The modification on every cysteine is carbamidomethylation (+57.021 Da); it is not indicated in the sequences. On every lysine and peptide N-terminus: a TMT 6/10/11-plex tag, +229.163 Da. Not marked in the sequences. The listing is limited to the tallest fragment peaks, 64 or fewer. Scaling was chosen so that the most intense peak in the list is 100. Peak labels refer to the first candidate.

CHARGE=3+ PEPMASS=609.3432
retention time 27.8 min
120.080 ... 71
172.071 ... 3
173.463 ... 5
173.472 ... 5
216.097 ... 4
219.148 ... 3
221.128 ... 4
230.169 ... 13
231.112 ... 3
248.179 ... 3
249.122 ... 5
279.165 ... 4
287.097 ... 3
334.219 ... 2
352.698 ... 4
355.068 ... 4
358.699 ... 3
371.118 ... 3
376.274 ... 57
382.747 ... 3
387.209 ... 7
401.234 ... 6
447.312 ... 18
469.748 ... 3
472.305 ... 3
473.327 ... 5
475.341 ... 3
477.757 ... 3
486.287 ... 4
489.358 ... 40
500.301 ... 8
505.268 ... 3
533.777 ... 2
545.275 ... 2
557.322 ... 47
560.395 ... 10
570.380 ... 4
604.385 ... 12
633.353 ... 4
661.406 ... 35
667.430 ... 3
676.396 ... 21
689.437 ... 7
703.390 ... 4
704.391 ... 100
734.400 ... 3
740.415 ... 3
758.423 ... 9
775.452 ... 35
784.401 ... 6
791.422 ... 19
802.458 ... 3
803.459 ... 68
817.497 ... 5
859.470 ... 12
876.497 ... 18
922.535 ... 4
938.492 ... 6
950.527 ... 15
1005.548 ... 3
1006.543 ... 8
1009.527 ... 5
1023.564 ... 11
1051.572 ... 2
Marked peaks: 376.27 is y1, 489.36 is y2, 604.39 is y3, 661.41 is y4, 775.45 is y5, 876.50 is y6, 1023.56 is y7, 401.23 is b2, 500.30 is b3, 557.32 is b4, 704.39 is b5, 803.46 is b6, 950.53 is b7, 1051.57 is b8, 758.42 is y5-NH3, 859.47 is y6-NH3, 1005.55 is y7-H2O, 1006.54 is y7-NH3, 472.31 is a3, 676.40 is a5, 922.54 is a7, 172.07 is int(NG), 216.10 is int(TN), 221.13 is int(FT-CO), 231.11 is int(FT-H2O), 249.12 is int(FT), 287.10 is int(NGD), 120.08 is immonium F, 230.17 is intact tag
Peptide call: GNVGFVFTNGDLK (prob. 99%)
Mods: only the fixed ones | Elemental formula: C78[13C]8H134N18[15N]2O23 | Calculated monoisotopic mass: 1825.0140 Da | Precursor error: -3.4 ppm | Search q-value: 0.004 | Protein: 60S acidic ribosomal protein P0 (CTHT_0067070, G0SGP3) | Residues: 82-94 | Species: Chaetomium thermophilum | Neutral mass: 1825.008 Da | Residues whose order the peaks leave open: G1-N2
Probable co-eluting peptide: EADPAAVAAATAASELPPPPK, charge 4, m/z 608.84; its peaks: 473.33 is y2, 545.28 is b3, 570.38 is y3, 667.43 is y4, 784.40 is b6

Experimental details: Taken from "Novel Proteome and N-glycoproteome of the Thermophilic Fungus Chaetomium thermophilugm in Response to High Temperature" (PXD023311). The specimen is from Thermochaetoides thermophila. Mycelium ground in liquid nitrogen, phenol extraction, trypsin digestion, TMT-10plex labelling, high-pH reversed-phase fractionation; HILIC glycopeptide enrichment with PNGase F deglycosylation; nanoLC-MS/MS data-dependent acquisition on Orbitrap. Recorded for this sample: strain: CGMCC 3.17990; material: mycelium; medium: CCM medium; time: 3 days growth; temperature: 30, 50 and 55 °C mixed in one TMT set; fraction: 14. The peptides result from digestion with trypsin. Acquisition: HCD on Q Exactive Plus.